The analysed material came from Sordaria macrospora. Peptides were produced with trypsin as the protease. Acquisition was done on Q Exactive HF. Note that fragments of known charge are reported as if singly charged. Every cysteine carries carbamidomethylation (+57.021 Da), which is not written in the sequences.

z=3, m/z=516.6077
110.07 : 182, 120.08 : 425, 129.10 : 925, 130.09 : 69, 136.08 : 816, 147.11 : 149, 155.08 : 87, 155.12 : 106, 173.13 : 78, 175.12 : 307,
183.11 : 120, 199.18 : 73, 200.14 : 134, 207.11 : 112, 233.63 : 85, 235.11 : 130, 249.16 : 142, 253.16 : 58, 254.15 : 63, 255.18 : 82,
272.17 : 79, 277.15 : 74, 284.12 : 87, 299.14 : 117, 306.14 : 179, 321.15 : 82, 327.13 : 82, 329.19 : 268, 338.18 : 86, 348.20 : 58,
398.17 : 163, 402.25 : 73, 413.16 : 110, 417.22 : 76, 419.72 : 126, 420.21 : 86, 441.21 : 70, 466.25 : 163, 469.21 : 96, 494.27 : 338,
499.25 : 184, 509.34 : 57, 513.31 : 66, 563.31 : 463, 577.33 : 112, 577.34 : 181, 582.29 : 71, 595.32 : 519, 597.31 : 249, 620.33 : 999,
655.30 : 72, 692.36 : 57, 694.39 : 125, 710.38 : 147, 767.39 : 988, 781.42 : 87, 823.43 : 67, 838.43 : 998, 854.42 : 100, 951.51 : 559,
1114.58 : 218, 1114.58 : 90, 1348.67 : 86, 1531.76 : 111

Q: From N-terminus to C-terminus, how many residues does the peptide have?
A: 14 residues in total.

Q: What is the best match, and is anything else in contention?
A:
1) KAAYYIAFGPHGPR (almost certain)

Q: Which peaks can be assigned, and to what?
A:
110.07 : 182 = imm. H, 120.08 : 425 = imm. F, 129.10 : 925 = none, 130.09 : 69 = none, 136.08 : 816 = imm. Y, 147.11 : 149 = none, 155.08 : 87 = internal GP, 155.12 : 106 = none, 173.13 : 78 = none, 175.12 : 307 = y1,
183.11 : 120 = b2-NH3, 199.18 : 73 = none, 200.14 : 134 = b2, 207.11 : 112 = none, 233.63 : 85 = y4(2+), 235.11 : 130 = internal AY, 249.16 : 142 = internal YI-CO, 253.16 : 58 = b3-H2O, 254.15 : 63 = b3-NH3, 255.18 : 82 = none,
272.17 : 79 = y2, 277.15 : 74 = internal YI, 284.12 : 87 = none, 299.14 : 117 = internal YY-CO, 306.14 : 179 = internal AAY, 321.15 : 82 = none, 327.13 : 82 = internal YY, 329.19 : 268 = y3, 338.18 : 86 = none, 348.20 : 58 = none,
398.17 : 163 = internal AYY, 402.25 : 73 = none, 413.16 : 110 = none, 417.22 : 76 = b4-NH3, 419.72 : 126 = y8(2+), 420.21 : 86 = none, 441.21 : 70 = none, 466.25 : 163 = y4, 469.21 : 96 = internal AAYY, 494.27 : 338 = none,
499.25 : 184 = none, 509.34 : 57 = none, 513.31 : 66 = none, 563.31 : 463 = y5, 577.33 : 112 = none, 577.34 : 181 = none, 582.29 : 71 = none, 595.32 : 519 = none, 597.31 : 249 = b5, 620.33 : 999 = y6,
655.30 : 72 = none, 692.36 : 57 = none, 694.39 : 125 = none, 710.38 : 147 = b6, 767.39 : 988 = y7, 781.42 : 87 = b7, 823.43 : 67 = none, 838.43 : 998 = y8, 854.42 : 100 = none, 951.51 : 559 = y9,
1114.58 : 218 = y10, 1114.58 : 90 = none, 1348.67 : 86 = y12, 1531.76 : 111 = none

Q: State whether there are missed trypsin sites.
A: The peptide has 1, after K1.

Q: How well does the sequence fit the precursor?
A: Against the calculated m/z of 516.6088, the error is -2.1 ppm.